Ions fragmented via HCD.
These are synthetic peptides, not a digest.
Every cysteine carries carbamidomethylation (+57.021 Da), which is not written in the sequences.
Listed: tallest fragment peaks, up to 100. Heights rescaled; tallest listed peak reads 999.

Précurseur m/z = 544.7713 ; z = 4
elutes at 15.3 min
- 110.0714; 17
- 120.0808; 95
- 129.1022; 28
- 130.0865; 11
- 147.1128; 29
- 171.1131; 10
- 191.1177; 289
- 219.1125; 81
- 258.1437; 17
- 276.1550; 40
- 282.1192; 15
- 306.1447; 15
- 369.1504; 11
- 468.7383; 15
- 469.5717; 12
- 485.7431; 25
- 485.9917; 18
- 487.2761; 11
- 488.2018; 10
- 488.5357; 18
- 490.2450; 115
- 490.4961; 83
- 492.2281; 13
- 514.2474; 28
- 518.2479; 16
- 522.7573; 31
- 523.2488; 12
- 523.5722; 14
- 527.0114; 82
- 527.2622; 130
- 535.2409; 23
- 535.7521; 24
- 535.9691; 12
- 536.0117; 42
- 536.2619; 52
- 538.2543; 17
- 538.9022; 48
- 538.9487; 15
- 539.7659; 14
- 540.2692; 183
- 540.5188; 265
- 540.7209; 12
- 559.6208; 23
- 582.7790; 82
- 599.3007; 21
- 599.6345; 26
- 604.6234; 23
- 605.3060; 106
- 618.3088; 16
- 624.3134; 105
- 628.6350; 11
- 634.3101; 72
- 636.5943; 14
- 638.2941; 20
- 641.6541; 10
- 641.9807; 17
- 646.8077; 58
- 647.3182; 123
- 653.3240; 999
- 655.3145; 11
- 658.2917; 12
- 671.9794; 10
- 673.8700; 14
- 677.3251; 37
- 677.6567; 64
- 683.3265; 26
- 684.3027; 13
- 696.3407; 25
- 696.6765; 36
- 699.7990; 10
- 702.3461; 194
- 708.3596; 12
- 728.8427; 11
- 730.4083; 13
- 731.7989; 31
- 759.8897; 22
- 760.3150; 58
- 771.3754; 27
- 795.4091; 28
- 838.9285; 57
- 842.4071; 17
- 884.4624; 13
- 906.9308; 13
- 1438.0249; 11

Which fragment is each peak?
653.32 y17³⁺, 191.12 a2, 540.52 precursor-NH3⁴⁺, 702.35 y18³⁺, 540.27 precursor-H2O⁴⁺, 527.26 y18⁴⁺ M+1, 490.25 y17⁴⁺, 605.31 y15³⁺, 624.31 y16³⁺, 120.08 imm(F), 490.50 y17⁴⁺ M+1, 582.78 y9²⁺, 527.01 y18⁴⁺, 219.11 b2, 634.31 b17³⁺, 677.66 b18³⁺ M+1, 646.81 y10²⁺, 838.93 y14²⁺, 276.16 y2, 677.33 b18³⁺, 147.11 y1, 514.25 y8²⁺, 795.41 y13²⁺, 129.10 y1-H2O, 771.38 b8, 559.62 y14³⁺, 759.89 y12²⁺, 638.29 y10-NH3²⁺, 110.07 imm(H), 258.14 y2-H2O, 282.12 SGH internal, 306.14 b3, 884.46 b9, 492.23 y4, 658.29 b7, 369.15 SGHS internal, 130.09 y1-NH3

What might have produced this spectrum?
AFSGHSALLQHQRNHSEEK (very strong, 99%)